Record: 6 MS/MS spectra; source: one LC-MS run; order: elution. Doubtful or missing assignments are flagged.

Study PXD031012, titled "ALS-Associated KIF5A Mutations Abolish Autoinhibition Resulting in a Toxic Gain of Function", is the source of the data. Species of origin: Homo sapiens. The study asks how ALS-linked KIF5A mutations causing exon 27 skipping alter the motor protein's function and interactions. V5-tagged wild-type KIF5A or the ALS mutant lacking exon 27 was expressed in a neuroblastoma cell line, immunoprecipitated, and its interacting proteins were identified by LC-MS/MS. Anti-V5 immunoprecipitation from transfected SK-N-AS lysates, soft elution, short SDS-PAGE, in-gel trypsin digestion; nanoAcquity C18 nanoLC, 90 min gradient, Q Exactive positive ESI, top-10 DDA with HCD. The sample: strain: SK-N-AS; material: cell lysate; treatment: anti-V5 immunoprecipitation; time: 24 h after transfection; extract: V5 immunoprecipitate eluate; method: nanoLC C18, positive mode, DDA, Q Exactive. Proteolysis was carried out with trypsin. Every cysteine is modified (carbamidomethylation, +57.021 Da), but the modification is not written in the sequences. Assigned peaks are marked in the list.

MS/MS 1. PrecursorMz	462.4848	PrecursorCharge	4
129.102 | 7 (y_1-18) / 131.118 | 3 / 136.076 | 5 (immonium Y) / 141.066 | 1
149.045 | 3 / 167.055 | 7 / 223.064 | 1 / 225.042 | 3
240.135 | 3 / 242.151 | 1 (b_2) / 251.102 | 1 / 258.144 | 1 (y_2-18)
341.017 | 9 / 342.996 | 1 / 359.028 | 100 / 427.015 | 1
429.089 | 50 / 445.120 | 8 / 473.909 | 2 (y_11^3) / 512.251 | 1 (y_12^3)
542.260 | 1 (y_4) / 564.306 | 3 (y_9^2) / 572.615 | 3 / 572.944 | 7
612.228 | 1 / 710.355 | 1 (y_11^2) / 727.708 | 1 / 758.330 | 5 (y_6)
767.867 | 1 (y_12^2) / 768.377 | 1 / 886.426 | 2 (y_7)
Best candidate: LQADYEKLKSEEHEK
Match probability: 90%
Mods: none
Molecular formula: C80H127N21O29
Mass error: -0.4 ppm
Backbone bonds with an ion: 7 of 14
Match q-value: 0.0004
Source protein: Kinesin heavy chain isoform 5A (KIF5A, Q12840)
Position in protein: 745-759
Stretches of unproven order: L1-Q2, Y5-E6, K7-L8, S10-E11, E12-K15

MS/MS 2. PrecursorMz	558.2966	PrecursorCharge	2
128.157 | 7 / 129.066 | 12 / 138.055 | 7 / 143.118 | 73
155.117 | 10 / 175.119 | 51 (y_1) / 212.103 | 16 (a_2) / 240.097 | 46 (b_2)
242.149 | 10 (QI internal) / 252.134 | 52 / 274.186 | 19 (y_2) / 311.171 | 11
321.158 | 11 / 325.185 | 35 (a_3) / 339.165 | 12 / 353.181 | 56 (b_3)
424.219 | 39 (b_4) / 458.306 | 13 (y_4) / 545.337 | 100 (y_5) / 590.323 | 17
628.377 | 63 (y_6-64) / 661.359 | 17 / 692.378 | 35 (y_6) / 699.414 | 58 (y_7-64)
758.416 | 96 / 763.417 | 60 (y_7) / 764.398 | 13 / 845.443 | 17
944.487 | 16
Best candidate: (-17.03)-QQIAM(+15.99)SAIVR
Match probability: 99%
Mods: cyclisation to pyroglutamate on the N-terminus and oxidation on M5
Molecular formula: C47H82N14O15S
Mass error: -1.6 ppm
Backbone bonds with an ion: 7 of 9
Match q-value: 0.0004
Source protein: Citron Rho-interacting kinase (CIT, O14578)
Position in protein: 1312-1321
Stretches of unproven order: Q1-Q2, A7-I8

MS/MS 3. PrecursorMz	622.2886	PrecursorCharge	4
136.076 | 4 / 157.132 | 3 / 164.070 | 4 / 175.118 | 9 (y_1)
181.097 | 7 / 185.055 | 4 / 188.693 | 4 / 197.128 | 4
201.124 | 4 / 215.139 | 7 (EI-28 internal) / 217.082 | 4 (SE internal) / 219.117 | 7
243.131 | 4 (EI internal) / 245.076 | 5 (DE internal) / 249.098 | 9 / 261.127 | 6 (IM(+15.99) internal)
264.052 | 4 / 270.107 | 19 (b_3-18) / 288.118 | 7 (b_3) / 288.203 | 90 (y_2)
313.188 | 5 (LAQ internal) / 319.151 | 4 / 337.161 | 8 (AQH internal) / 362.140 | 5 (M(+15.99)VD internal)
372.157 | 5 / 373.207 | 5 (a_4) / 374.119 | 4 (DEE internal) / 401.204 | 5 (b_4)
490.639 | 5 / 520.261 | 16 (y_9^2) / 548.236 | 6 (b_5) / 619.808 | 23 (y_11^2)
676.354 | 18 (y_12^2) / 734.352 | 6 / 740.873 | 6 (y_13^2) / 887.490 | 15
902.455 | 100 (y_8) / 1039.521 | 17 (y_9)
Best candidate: ASEIM(+15.99)VDDEELAQHPATTEDIR
Match probability: 90%
Mods: oxidation on M5
Molecular formula: C102H164N28O42S
Mass error: -1.0 ppm
Backbone bonds with an ion: 10 of 21
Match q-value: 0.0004
Source protein: pre-rRNA 2'-O-ribose RNA methyltransferase FTSJ3 (FTSJ3, Q8IY81)
Position in protein: 270-291
Stretches of unproven order: A1-E3, V6-E9, A12-Q13, P15-D20

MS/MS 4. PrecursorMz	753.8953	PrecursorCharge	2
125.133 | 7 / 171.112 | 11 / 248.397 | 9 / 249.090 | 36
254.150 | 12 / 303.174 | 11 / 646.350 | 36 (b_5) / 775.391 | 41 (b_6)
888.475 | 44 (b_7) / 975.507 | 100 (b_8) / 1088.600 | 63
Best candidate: M(+15.99)LEKKELSEDIR
Match probability: 75%

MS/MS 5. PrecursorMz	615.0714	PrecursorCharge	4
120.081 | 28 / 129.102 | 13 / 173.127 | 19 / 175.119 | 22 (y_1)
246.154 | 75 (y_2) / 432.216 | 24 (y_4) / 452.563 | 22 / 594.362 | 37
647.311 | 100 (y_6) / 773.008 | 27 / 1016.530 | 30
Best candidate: SPASIEVVKPM(+15.99)EAASAILSQADAR
Match probability: 60%

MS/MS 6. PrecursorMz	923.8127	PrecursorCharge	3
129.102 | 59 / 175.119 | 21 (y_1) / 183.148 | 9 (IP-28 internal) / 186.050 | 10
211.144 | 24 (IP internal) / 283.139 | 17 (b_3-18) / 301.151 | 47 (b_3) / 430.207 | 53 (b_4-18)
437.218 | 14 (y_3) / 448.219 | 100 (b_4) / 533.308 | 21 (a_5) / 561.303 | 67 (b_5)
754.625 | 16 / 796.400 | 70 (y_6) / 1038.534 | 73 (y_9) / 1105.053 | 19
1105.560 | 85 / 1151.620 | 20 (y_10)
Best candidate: GDKFIPIFQGDDSVVIGGKPYVFDR
Match probability: 90%
Mods: none
Molecular formula: C129H193N31O37
Mass error: -0.4 ppm
Backbone bonds with an ion: 8 of 24
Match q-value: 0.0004
Source protein: Kinesin heavy chain isoform 5A (KIF5A, Q12840)
Position in protein: 27-51
Stretches of unproven order: G1-K3, P6-V15, G17-K19, P20-V22, F23-D24